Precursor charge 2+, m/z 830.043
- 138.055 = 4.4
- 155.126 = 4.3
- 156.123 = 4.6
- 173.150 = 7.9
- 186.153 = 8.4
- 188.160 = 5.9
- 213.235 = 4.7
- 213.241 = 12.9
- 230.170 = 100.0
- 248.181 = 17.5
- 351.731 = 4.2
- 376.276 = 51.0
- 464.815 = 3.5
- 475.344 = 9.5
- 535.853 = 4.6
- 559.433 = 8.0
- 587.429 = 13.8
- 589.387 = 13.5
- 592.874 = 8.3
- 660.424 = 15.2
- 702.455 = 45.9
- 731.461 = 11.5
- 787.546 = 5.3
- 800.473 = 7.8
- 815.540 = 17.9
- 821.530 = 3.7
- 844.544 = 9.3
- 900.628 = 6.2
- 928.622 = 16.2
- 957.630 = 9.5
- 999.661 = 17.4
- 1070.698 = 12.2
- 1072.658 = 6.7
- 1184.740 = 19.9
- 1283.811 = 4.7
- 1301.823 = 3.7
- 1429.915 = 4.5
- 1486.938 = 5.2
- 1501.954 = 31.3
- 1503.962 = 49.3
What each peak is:
376.28,y1
475.34,y2
589.39,y3
660.42,y4
731.46,y5
844.54,y6
957.63,y7
1072.66,y8
587.43,b1
702.46,b2
815.54,b3
928.62,b4
464.82,b4^2
999.66,b5
1070.70,b6
535.85,b6^2
1184.74,b7
592.87,b7^2
1283.81,b8
559.43,a1
787.55,a3
900.63,a4
821.53,precursor-NH3^2
230.17,intact tag
Peptide: (tmt)-K(tmt)DLLAANVK(tmt)
Confidence in the match: high, 99%
Alternatives: nothing close
PTMs: a TMT 6/10/11-plex tag on the N-terminus, a TMT 6/10/11-plex tag on K1 and a TMT 6/10/11-plex tag on K9
Formula: C67[13C]12H138N15[15N]3O19
Calculated monoisotopic mass: 1658.0699 Da
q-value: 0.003
Measured neutral mass: 1658.071 Da

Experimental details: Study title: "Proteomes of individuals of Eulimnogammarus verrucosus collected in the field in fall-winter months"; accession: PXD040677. Recorded for this sample: organism: Eulimnogammarus verrucosus; material: whole body; setting: lake littoral, field collected. Protein cleavage by trypsin. The peptides were measured on Q Exactive HF. Note that fragments of known charge are reported as if singly charged.